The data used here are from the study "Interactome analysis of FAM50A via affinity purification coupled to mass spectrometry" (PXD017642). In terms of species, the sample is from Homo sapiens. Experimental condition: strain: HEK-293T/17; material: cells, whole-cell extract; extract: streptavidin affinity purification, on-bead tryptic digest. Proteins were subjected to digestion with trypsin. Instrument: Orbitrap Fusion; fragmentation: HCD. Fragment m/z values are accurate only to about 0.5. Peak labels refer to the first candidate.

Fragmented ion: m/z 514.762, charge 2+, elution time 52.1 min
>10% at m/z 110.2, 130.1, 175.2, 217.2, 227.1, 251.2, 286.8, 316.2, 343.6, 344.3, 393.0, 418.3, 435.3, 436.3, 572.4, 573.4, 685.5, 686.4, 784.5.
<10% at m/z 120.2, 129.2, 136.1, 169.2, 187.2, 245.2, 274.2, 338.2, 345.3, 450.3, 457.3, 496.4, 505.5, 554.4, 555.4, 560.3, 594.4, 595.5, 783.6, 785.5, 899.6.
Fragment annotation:
y1 +R	175.2
y4 +NPA	457.3
b6	572.4
b6++	286.8
b7 +N	686.4
b8 +P	783.6
b2-NH3	227.1
b6-NH3	555.4
b6 isotope	573.4
ID: KDSGSPNPAR, 0.98
Modified residues: none
Elemental formula: C41H69N15O16
From protein: Myc proto-oncogene protein (MYC, P01106)
Organism: Homo sapiens